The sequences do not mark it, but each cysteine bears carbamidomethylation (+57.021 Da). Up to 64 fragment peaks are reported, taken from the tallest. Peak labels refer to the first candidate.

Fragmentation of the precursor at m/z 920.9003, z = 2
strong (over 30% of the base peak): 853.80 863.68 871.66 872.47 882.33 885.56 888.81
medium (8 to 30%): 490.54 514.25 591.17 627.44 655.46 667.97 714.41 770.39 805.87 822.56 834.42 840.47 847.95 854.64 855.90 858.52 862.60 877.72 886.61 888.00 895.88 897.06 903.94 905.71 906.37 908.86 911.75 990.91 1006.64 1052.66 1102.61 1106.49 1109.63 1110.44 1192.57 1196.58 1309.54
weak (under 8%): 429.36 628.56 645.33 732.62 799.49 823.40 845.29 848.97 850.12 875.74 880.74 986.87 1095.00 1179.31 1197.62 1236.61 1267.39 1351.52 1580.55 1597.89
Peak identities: 490.54 [y5] | 885.56 [y9] | 1109.63 [y11 +GS(ph)] | 1196.58 [y12 +S] | 1309.54 [y13 +L] | 655.46 [y13²⁺] | 805.87 [y16²⁺ +ATE] | 645.33 [b6] | 732.62 [b7 +S] | 1351.52 [b13] | 1580.55 [b16 +GTA] | 514.25 [b5-H2O] | 627.44 [b6-H2O] | 714.41 [b7-H2O] | 858.52 [b9-H3PO4] | 770.39 [y15²⁺ or y8-H2O] | 1052.66 [y10 or b11-H3PO4] | 871.66 [precursor-H3PO4²⁺] | 886.61 [y9+i] | 1110.44 [y11+i] | 1197.62 [y12+i]
Candidate: ETATELSGS(ph)PPSNGTANK (98%)
Modifications: phosphorylation on S9; Formula: C71H118N21O34P; Bonds covered: 7 of 17; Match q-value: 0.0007; Measured neutral mass: 1839.786 Da; Order not shown by the fragments: E1-T2, A3-E5, G8-S9, P10-N13, G14-A16, N17-K18

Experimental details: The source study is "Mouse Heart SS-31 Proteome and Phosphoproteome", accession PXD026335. This one is from Mus musculus. Experimental condition: material: heart; extract: phosphopeptide enrichment (Fe-IMAC); method: LTQ Orbitrap Velos, CID ion trap MS/MS. Peptides were produced with trypsin as the protease. Ions fragmented via CID. Fragments were measured at unit resolution, so match them within 0.5 m/z.